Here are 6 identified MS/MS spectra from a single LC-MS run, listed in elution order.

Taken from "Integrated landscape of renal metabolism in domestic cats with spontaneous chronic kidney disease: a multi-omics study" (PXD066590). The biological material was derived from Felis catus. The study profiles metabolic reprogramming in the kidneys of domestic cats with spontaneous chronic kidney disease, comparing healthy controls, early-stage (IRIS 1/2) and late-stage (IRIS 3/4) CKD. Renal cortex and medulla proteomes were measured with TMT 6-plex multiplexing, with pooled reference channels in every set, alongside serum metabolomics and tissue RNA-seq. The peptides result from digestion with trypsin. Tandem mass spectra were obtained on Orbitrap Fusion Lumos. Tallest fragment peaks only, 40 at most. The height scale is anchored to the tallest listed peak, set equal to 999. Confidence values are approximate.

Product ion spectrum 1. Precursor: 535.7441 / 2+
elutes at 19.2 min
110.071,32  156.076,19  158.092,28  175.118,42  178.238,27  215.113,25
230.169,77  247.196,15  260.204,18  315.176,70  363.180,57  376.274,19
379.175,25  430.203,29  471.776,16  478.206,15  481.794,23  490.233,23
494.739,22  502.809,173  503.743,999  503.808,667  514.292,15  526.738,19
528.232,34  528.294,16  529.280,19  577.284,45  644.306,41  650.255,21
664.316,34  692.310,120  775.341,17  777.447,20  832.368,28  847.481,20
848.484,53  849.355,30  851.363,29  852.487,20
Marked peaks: y1 +R = 175.12; y3 +M(ox)G = 379.18; b3 +(tmt)-TMD = 577.28; b4 +D = 692.31; y1-17 = 158.09; y2-17 = 215.11; y3-64 = 315.18; y4-64 = 430.20; b6-64 = 832.37; a4 = 664.32; prec-64^2+ = 503.74; prec-18^2+ = 526.74; tag ion = 230.17
Best hit: (tmt)-TMDDM(ox)GR
Probability correct: 0.90
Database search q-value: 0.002 | Source protein: Amine oxidase (MAOB, A0ABI7VS46) | Residues: 123-129 | Measured neutral mass: 1069.474 Da

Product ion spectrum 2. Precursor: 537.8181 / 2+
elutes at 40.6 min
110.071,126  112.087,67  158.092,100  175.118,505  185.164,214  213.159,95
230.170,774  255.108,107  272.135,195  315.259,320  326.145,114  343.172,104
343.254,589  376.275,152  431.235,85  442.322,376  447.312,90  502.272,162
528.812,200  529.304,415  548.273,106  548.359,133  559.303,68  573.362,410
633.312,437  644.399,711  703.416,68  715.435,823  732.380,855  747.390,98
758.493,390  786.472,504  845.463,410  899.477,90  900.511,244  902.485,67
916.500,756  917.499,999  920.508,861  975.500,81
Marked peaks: y1 +R = 175.12; y4 +AAN = 431.24; y5 +A = 502.27; y6 +M = 633.31; y7 +V = 732.38; b1 +(tmt)-L = 343.25; b2 +V = 442.32; b3 +M = 573.36; b4 +A = 644.40; b5 +A = 715.44; b6 +A = 786.47; b7 +N = 900.51; y1-17 = 158.09; y2-17 = 272.14; y3-17 = 343.17; a1 = 315.26; prec-18^2+ = 528.81; prec-17^2+ = 529.30; Imm-R-17 = 112.09; tag ion = 230.17
Best hit: (tmt)-LVMAAANR
Probability correct: 0.99
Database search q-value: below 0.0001 | Source protein: Trifunctional enzyme subunit beta, mitochondrial (HADHB, A0ABI7XL76) | Residues: 472-479 | Measured neutral mass: 1073.622 Da

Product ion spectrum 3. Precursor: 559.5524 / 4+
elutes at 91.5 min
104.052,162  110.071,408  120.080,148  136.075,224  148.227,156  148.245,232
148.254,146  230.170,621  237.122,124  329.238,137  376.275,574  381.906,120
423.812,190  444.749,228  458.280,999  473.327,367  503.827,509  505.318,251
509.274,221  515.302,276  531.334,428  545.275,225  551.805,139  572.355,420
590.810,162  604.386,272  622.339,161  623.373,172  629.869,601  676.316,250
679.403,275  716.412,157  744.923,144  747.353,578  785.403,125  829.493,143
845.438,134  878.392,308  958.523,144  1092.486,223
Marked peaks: y1 +K(tmt) = 376.28; y3^2+ +LK(tmt) = 423.81; y4^2+ +C(cam) = 503.83; y5^2+ +H = 572.36; y5^3+ = 381.91; y6^2+ +D = 629.87; y7^2+ +V = 679.40; y8^2+ +M = 744.92; b3 +(tmt)-EDA = 545.28; b4 +M = 676.32; b5 +A = 747.35; b6 +M = 878.39; b8 +VD = 1092.49; Imm-M = 104.05; Imm-H = 110.07; tag ion = 230.17
Best hit: (tmt)-EDAMAMVDHC(cam)LK(tmt)K(tmt)
Probability correct: 0.99
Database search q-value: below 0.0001 | Source protein: Matrin 3 (MATR3, A0ABI7ZM62) | Residues: 543-555 | Measured neutral mass: 2234.180 Da

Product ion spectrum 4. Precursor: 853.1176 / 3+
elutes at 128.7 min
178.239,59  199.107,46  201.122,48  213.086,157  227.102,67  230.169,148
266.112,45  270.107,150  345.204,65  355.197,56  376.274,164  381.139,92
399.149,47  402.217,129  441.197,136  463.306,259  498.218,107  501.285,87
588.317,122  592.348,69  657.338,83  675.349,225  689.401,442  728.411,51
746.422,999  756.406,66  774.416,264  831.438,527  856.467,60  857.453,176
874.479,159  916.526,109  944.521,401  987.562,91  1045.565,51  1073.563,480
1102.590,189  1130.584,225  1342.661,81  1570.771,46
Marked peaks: y1 +K(tmt) = 376.27; y2 +S = 463.31; y3 +E = 592.35; y4 +P = 689.40; y4^2+ = 345.20; y5 +G = 746.42; y6 +Q = 874.48; y7 +L = 987.56; y8 +D = 1102.59; b2 +(tmt)-GD = 402.22; b3 +V = 501.29; b4 +S = 588.32; b5 +S = 675.35; b6 +V = 774.42; b7 +G = 831.44; b8 +L = 944.52; b9 +E = 1073.56; b10 +G = 1130.58; b12 +PD = 1342.66; b14 +ID = 1570.77; y5-18 = 728.41; y6-18 = 856.47; y6-17 = 857.45; b5-18 = 657.34; b6-18 = 756.41; a8 = 916.53; a9 = 1045.57; internal-PE-28 = 199.11; internal-PD = 213.09; internal-PE = 227.10; internal-GPD = 270.11; internal-EGPD = 399.15; internal-PDID = 441.20; tag ion = 230.17
Best hit: (tmt)-GDVSSVGLEGPDIDLQGPESK(tmt)
Probability correct: 0.99
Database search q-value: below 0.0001 | Source protein: AHNAK nucleoprotein (AHNAK, A0ABI8ARF9) | Residues: 5120-5140 | Measured neutral mass: 2556.331 Da

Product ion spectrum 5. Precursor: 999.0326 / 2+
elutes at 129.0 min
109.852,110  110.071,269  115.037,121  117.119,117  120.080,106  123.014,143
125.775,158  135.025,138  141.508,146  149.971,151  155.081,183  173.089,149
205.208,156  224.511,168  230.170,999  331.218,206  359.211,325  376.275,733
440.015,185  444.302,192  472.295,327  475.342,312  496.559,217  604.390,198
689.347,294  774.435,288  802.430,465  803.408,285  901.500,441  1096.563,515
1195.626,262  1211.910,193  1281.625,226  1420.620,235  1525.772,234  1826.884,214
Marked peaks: y1 +K(tmt) = 376.28; y2 +V = 475.34; y7 = 1096.56; y8 +V = 1195.63; y11 +C(cam)GL = 1525.77; b1 +(tmt)-E = 359.21; b2 +I = 472.30; b4 +C(cam)G = 689.35; b5 +L = 802.43; b6 +V = 901.50; a1 = 331.22; a2 = 444.30; a5 = 774.44; Imm-F = 120.08; tag ion = 230.17
Best hit: (tmt)-EIC(cam)GLVGFC(cam)EQVK(tmt)
Probability correct: 0.99
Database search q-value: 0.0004 | Source protein: Prosaposin (PSAP, A0ABI7YHN0) | Residues: 310-322 | Measured neutral mass: 1996.051 Da

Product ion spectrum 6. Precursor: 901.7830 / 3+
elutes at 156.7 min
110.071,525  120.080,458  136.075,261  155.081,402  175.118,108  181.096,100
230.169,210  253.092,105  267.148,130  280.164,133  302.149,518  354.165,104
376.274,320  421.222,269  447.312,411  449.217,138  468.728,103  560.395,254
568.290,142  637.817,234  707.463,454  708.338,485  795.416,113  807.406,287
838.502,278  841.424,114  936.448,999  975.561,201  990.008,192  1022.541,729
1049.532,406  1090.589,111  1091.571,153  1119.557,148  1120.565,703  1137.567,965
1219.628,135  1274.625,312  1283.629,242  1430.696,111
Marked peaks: y1 +R = 175.12; y4 +YMV = 568.29; y6 +LN = 795.42; y9 +GGI = 1022.54; b4 = 708.34; b5 +V = 807.41; b6 +E = 936.45; b7 +L = 1049.53; b8 +A = 1120.57; b9 +Y = 1283.63; b10 +F = 1430.70; y10-17 = 1119.56; Imm-H = 110.07; Imm-F = 120.08; Imm-Y = 136.08; tag ion = 230.17
Best hit: (tmt)-FDTDVELAYFHNGGILNYMVR
Probability correct: 0.99
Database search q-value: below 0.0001 | Source protein: Iron-responsive element-binding protein 1 (ACO1, A0ABI7X6T6) | Residues: 898-918 | Measured neutral mass: 2702.327 Da